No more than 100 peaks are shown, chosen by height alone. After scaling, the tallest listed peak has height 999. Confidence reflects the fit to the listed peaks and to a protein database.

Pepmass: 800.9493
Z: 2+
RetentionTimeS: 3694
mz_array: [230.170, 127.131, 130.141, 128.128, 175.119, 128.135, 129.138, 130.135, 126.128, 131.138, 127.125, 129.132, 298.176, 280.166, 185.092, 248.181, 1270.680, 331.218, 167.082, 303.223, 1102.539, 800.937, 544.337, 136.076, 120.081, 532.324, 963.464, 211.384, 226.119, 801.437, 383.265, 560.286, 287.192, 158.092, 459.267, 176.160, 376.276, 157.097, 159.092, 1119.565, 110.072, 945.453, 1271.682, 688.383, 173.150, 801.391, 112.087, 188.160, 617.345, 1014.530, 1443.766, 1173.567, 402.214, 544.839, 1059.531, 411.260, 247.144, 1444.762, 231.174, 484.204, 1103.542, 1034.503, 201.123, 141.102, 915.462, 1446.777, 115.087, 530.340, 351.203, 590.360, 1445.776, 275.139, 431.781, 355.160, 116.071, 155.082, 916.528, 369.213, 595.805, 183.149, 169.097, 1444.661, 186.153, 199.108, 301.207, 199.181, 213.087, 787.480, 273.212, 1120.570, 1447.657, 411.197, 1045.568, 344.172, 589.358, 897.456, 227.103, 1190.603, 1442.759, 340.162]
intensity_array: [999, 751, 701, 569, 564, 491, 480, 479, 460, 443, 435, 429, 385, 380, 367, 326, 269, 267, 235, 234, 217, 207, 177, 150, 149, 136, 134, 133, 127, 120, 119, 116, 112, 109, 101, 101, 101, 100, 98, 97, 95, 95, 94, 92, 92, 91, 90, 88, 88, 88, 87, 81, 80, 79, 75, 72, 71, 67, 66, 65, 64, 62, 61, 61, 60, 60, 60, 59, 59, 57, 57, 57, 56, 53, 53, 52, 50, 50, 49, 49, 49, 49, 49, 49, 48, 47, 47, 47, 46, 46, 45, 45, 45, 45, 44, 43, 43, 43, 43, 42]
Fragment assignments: 112.087 [Imm-R-NH3], 126.128 [reporter ion], 127.125 [reporter ion], 127.131 [reporter ion], 128.128 [reporter ion], 128.135 [reporter ion], 129.132 [reporter ion], 129.138 [reporter ion], 130.135 [reporter ion], 130.141 [reporter ion], 131.138 [reporter ion], 158.092 [y1-NH3+], 159.092 [Imm-W], 175.119 [y1+], 230.170 [intact tag], 231.174 [intact tag M+1], 303.223 [a1+], 331.218 [b1+], 344.172 [y2-NH3+], 787.480 [y6+], 897.456 [b6-H2O+], 915.462 [b6+], 916.528 [y7+], 1014.530 [b7+], 1045.568 [y8+], 1270.680 [y10+], 1271.682 [y10+ M+1]
Ranked matches:
  [TMT6plex]-TPQEETVILWR, 0.99
Mods: a TMT 6/10/11-plex tag on the N-terminus; Monoisotopic mass: 1599.8823 Da; Mass error: +1.1 ppm; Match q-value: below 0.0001; Protein's organism: Synechococcus elongatus

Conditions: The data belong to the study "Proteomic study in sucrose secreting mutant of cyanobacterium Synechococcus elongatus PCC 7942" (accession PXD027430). The sample was obtained from Synechococcus elongatus PCC 7942 = FACHB-805. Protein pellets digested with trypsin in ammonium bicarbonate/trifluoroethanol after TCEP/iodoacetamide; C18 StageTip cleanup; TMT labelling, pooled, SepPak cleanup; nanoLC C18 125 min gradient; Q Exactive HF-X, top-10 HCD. The sample was digested using trypsin.